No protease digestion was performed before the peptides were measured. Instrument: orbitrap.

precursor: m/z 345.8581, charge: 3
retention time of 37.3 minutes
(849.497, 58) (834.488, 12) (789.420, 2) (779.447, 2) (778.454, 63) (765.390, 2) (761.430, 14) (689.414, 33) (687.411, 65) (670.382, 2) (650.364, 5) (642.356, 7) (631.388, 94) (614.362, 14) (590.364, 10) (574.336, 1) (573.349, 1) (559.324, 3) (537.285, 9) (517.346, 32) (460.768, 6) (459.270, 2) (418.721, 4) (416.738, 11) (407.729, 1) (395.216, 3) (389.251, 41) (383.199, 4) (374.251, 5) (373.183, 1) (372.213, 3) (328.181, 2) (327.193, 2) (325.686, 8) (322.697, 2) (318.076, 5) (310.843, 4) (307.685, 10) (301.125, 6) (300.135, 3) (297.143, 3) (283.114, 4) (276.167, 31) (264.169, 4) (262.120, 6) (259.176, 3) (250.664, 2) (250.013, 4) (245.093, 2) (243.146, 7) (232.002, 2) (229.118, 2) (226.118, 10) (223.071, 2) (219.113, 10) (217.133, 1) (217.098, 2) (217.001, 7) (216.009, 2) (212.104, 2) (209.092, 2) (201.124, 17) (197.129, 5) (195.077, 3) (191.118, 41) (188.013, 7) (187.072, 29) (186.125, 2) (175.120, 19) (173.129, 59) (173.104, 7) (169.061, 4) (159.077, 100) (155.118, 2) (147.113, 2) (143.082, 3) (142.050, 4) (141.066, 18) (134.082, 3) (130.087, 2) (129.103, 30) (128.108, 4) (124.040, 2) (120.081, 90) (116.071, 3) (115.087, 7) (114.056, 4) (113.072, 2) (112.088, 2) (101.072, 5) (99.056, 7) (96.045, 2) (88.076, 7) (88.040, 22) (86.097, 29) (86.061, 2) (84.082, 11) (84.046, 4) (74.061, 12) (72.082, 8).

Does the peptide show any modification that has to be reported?
No, none to report.

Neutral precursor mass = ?
1034.552 Da, where the mass equals 3 times (m/z − 1.00728).

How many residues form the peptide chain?
Peptide length = 9 residues.

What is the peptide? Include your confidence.
DAAFNKITR, 0.99

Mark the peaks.
74.061 imm T, 84.082 imm K-NH3, 86.097 imm L/I, 88.040 a1, 112.088 imm R-NH3, 115.087 int. AA-CO, 120.081 imm F, 143.082 int. AA, 159.077 a2, 169.061 b2-H2O, 175.120 y1, 186.125 y3-H2O²⁺, 187.072 b2, 191.118 int. AF-CO, 219.113 int. AF, 243.146 int. NK, 250.664 y4-NH3²⁺, 259.176 y4²⁺, 262.120 int. FN, 276.167 y2, 307.685 y5-NH3²⁺, 389.251 y3, 416.738 y7-NH3²⁺, 460.768 y8²⁺, 517.346 y4, 614.362 y5-NH3, 631.388 y5, 761.430 y6-NH3, 778.454 y6, 849.497 y7

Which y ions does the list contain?
y1, y2, y3, y4, y5, y6, y7 and y8.